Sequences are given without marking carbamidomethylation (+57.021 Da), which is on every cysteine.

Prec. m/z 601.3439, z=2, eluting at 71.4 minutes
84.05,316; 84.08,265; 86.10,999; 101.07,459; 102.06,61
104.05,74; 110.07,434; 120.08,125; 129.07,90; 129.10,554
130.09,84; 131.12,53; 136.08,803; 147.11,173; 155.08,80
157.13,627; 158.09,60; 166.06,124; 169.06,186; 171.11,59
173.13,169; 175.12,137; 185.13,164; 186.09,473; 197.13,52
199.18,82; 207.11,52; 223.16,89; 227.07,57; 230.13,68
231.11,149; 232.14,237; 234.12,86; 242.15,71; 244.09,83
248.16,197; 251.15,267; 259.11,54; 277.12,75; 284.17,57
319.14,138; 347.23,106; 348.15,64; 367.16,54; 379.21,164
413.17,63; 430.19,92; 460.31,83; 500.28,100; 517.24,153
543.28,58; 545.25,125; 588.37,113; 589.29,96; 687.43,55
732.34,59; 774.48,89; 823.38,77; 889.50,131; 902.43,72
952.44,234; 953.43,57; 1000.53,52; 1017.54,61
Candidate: ALQDSVQIVTK
Assignment confidence: confident, 99%
Lower-ranked matches: none close
Modified residues: none
Calculated mass: 1200.6714 Da
Precursor error: +1.5 ppm
Explained intensity: 44%
Protein's organism: Glycine max
Precursor neutral mass: 1200.673 Da
Residues whose order the peaks leave open: A1-L2
Matched peaks:
84.05,316 "Imm-Q-NH3"; 84.08,265 "Imm-K-NH3"; 86.10,999 "Imm-L/I"; 101.07,459 "Imm-Q"; 102.06,61 "n/a"
104.05,74 "n/a"; 110.07,434 "n/a"; 120.08,125 "n/a"; 129.07,90 "n/a"; 129.10,554 "y1-H2O"
130.09,84 "y1-NH3"; 131.12,53 "n/a"; 136.08,803 "n/a"; 147.11,173 "y1"; 155.08,80 "n/a"
157.13,627 "a2"; 158.09,60 "n/a"; 166.06,124 "n/a"; 169.06,186 "n/a"; 171.11,59 "n/a"
173.13,169 "n/a"; 175.12,137 "n/a"; 185.13,164 "b2"; 186.09,473 "n/a"; 197.13,52 "n/a"
199.18,82 "n/a"; 207.11,52 "n/a"; 223.16,89 "n/a"; 227.07,57 "n/a"; 230.13,68 "n/a"
231.11,149 "n/a"; 232.14,237 "n/a"; 234.12,86 "n/a"; 242.15,71 "n/a"; 244.09,83 "n/a"
248.16,197 "y2"; 251.15,267 "n/a"; 259.11,54 "n/a"; 277.12,75 "n/a"; 284.17,57 "n/a"
319.14,138 "n/a"; 347.23,106 "y3"; 348.15,64 "n/a"; 367.16,54 "n/a"; 379.21,164 "n/a"
413.17,63 "n/a"; 430.19,92 "QDSV internal"; 460.31,83 "y4"; 500.28,100 "y9-H2O++"; 517.24,153 "n/a"
543.28,58 "n/a"; 545.25,125 "n/a"; 588.37,113 "y5"; 589.29,96 "n/a"; 687.43,55 "y6"
732.34,59 "n/a"; 774.48,89 "y7"; 823.38,77 "n/a"; 889.50,131 "y8"; 902.43,72 "n/a"
952.44,234 "n/a"; 953.43,57 "n/a"; 1000.53,52 "y9-NH3"; 1017.54,61 "n/a"

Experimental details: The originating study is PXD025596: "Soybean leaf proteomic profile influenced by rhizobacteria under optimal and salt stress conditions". Species sampled: Glycine max. Experimental condition: material: leaf; setting: growth chamber, vermiculite; time: 28 days after planting. The protease here was trypsin. Measurements were performed with Q Exactive HF as the instrument.